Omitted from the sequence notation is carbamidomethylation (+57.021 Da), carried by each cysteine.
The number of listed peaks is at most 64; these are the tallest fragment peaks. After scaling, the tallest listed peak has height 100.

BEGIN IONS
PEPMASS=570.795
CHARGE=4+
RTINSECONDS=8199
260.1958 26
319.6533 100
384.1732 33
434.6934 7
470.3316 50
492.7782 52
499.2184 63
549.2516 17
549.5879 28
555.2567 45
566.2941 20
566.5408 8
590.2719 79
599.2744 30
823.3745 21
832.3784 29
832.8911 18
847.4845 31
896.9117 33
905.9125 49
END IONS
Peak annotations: 260.1958 is y2 +LK | 470.3316 is y4 +PL | 847.4845 is y7 +ETF | 492.7782 is y8 2+ +H | 319.6533 is b5 2+ | 384.1732 is b6 2+ +E | 434.6934 is b7 2+ +T | 499.2184 is b8 2+ +E | 599.2744 is b10 2+ +LS | 832.3784 is b14 2+ | 555.2567 is b14 3+ | 905.9125 is b15 2+ +F | 590.2719 is b10-H2O 2+ | 823.3745 is b14-H2O 2+ | 896.9117 is b15-H2O 2+ | 566.2941 is precursor-H2O 4+ | 566.5408 is precursor-NH3 4+
Candidate: HRQTDETELSVHETFPLLK (prob. 50%); or HRQTDETELSVHETFPLIK (prob. 50%)
The sequence fits with Ile and with Leu.

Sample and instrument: The sample under study is from Pseudomonas putida KT2440. The sample: strain: PaW85 (KT2440 isogenic); material: whole cells; genotype: rluA deletion; medium: M9 glucose + casamino acids; time: mid-log phase. The proteins had been digested by trypsin. The measurements were made on LTQ Orbitrap XL.